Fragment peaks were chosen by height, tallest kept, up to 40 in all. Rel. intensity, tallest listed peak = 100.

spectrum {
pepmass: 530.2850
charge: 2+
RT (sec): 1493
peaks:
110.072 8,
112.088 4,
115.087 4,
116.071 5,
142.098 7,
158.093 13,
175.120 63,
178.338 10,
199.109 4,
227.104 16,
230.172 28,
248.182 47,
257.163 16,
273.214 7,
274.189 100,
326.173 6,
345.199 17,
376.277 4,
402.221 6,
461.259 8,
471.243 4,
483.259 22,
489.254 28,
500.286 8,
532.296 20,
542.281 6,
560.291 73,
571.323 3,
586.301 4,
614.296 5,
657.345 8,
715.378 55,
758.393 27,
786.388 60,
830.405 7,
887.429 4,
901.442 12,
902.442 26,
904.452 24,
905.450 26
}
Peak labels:
- y1, 175.120
- y2, 274.189
- y4, 500.286
- y5, 571.323
- y7, 715.378
- b1, 345.199
- b2, 402.221
- b3, 489.254
- b4, 560.291
- b5, 657.345
- b6, 786.388
- y1-NH3, 158.093
- y2-NH3, 257.163
- y4-NH3, 483.259
- b3-H2O, 471.243
- b4-H2O, 542.281
- a3, 461.259
- a4, 532.296
- a6, 758.393
- internal PE-CO, 199.109
- internal PE, 227.104
- internal PEV, 326.173
- imm(R-NH3), 112.088
- cleaved tag, 230.172
First choice: [TMT6plex]-DGSAPEVR
Posterior probability: 0.99
PTMs: a TMT 6/10/11-plex tag on the N-terminus
Chemical formula: C41[13C]4H75N12[15N]O16
Calculated mass: 1058.5559 Da
Mass error: -0.5 ppm
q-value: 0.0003
From protein: Neurosecretory protein VGF (VGF, O15240)
Position in protein: 53-60
Taxon: Homo sapiens

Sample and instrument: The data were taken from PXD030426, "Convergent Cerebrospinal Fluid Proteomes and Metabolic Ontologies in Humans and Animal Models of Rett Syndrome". The study's record names Homo sapiens and Rattus norvegicus. Tissue lysed in 8 M urea Tris buffer with protease and phosphatase inhibitors, trypsin digested overnight, TMT labelled and pooled; analysed on Orbitrap Fusion Lumos. Protease for the digest: trypsin. Instrument used: Orbitrap Fusion Lumos. Fragmentation used: HCD.